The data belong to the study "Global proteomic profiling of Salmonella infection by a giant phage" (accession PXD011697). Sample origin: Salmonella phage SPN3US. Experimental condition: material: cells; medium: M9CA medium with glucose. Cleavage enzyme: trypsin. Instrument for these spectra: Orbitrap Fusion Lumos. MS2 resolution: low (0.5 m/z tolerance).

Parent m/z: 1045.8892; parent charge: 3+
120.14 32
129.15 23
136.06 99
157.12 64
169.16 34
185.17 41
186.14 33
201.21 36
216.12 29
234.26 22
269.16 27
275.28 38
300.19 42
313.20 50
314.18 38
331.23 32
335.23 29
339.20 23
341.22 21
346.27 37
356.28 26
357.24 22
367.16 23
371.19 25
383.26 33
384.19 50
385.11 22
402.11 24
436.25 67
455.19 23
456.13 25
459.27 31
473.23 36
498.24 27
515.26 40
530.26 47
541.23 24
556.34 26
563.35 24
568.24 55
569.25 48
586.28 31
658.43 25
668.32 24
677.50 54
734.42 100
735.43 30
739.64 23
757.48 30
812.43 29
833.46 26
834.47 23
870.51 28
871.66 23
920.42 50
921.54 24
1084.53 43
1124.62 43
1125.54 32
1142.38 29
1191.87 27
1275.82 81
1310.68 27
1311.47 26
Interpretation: ALDNTAPAVDGIDSDLQNKIDVIVQALAGAK
Conf.: highly likely
Mods: none | Chemical formula: C135H227N37O48 | Calculated mass: 3134.6459 Da | Intensity explained: 30% | Cleavages seen: 13 of 30 | Residues whose order the peaks leave open: A1-L2, N4-T5, P7-A8, D10-V22, G29-K31
Explained peaks:
120.14 32 ?
129.15 23 y1-H2O
136.06 99 ?
157.12 64 a2
169.16 34 ?
185.17 41 b2
186.14 33 ?
201.21 36 ?
216.12 29 ?
234.26 22 ?
269.16 27 ?
275.28 38 y3
300.19 42 b3
313.20 50 ?
314.18 38 ?
331.23 32 ?
335.23 29 ?
339.20 23 ?
341.22 21 ?
346.27 37 y4
356.28 26 ?
357.24 22 ?
367.16 23 ?
371.19 25 ?
383.26 33 ?
384.19 50 ?
385.11 22 ?
402.11 24 ?
436.25 67 ?
455.19 23 ?
456.13 25 ?
459.27 31 y5
473.23 36 ?
498.24 27 b5-NH3
515.26 40 b5
530.26 47 y6
541.23 24 ?
556.34 26 ?
563.35 24 ?
568.24 55 ?
569.25 48 ?
586.28 31 b6
658.43 25 y7
668.32 24 ?
677.50 54 ?
734.42 100 ?
735.43 30 ?
739.64 23 ?
757.48 30 y8
812.43 29 ?
833.46 26 ?
834.47 23 ?
870.51 28 y9
871.66 23 ?
920.42 50 ?
921.54 24 ?
1084.53 43 ?
1124.62 43 b22-H2O^2
1125.54 32 ?
1142.38 29 y22^2
1191.87 27 y23^2
1275.82 81 y25^2
1310.68 27 ?
1311.47 26 ?